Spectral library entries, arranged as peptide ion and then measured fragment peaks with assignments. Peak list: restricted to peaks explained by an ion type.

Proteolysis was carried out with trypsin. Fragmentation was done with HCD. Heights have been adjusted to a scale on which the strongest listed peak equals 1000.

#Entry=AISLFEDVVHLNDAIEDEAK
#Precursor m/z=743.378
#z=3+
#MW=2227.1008
157.134=1000 = a2
185.129=375 = b2
120.081=329 = imm. F
1254.602=241 = y11
129.103=206 = y1-H2O
254.151=198 = b3-H2O
110.072=181 = imm. H
218.151=178 = y2
1004.456=175 = y9
1117.541=165 = y10
147.113=165 = y1
392.147=160 = int FED
272.161=160 = b3
201.124=153 = y2-NH3
627.804=135 = y11++
922.441=106 = y16++
1353.669=102 = y12
1022.501=100 = y18++
591.264=90 = y5
775.382=82 = y7
130.087=82 = y1-NH3
462.217=78 = y4
347.194=70 = y3
848.908=67 = y15++
277.119=64 = int FE
329.184=61 = y3-H2O
491.215=56 = int FEDV
245.078=55 = int ED
348.193=54 = int SLF
251.151=54 = int HL
704.355=49 = y6
367.235=41 = b4-H2O
677.335=40 = y12++
890.409=39 = y8
784.384=39 = y14++
249.125=37 = int FE-CO
344.147=34 = int EDV
Estimated confidence: 0.90

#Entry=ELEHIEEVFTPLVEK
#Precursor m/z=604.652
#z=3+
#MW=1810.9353
120.081=1000 = imm. F
221.129=501 = int FT-CO
585.363=456 = y5
129.103=359 = y1-H2O
880.405=255 = b7
862.389=244 = b7-H2O
249.125=241 = int FT
686.412=225 = y6
110.072=209 = imm. H
147.113=187 = y1
733.350=181 = b6-H2O
211.146=172 = int PL
491.225=163 = b4-H2O
509.237=158 = b4
293.184=154 = y5++
833.478=150 = y7
183.150=149 = int PL-CO
979.477=141 = b8
375.224=139 = y3
751.368=118 = b6
961.464=110 = b8-H2O
215.140=101 = a2
276.157=94 = y2
258.147=94 = y2-H2O
310.215=94 = int PLV
439.257=91 = int PLVE
488.307=91 = y4
622.322=84 = b5
130.087=81 = y1-NH3
411.258=73 = int TPLV
267.109=67 = int EH
312.193=55 = int TPL
219.150=53 = int VF-CO
247.146=52 = int VF
Estimated confidence: 0.99

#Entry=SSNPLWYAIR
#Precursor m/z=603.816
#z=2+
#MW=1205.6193
918.522=1000 = y7
708.385=843 = y5
175.119=432 = y1
522.305=409 = y4
821.468=322 = y6
183.150=266 = int PL-CO
136.076=262 = imm. Y
211.144=152 = int PL
159.093=142 = imm. W
359.240=137 = y3
147.077=115 = a2
459.764=111 = y7++
288.204=93 = y2
1032.569=90 = y8
175.072=86 = b2
157.134=80 = int AI-CO
325.189=77 = int NPL
185.129=74 = int AI
157.061=64 = b2-H2O
397.227=62 = int PLW
289.114=53 = b3
158.093=52 = y1-NH3
386.166=51 = b4
271.105=51 = b3-H2O
271.178=49 = y2-NH3
482.232=47 = b5-NH3
202.084=43 = int SN
212.104=42 = int NP
369.145=42 = b4-NH3
901.505=42 = y7-NH3
Estimated confidence: 0.99

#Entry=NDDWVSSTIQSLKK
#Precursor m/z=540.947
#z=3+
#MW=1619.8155
159.092=1000 = imm. W
129.102=728 = y1-H2O
991.580=676 = y9
147.113=448 = y1
230.078=320 = b2
603.383=296 = y5
302.113=269 = int DW
496.295=256 = y9++
130.086=249 = y1-NH3
274.119=237 = int DW-CO
475.327=215 = y4
716.466=207 = y6
904.551=198 = y8
202.082=184 = a2
345.104=167 = b3
817.513=167 = y7
216.098=165 = int QS
1090.650=159 = y10
275.208=148 = y2
187.144=117 = int TI-CO
215.139=112 = int TI
213.051=111 = b2-NH3
197.129=110 = int TI-H2O
201.124=109 = int SL
545.829=107 = y10++
585.373=106 = y5-H2O
452.779=89 = y8++
187.109=79 = int VS
531.184=78 = b4
Estimated confidence: 0.99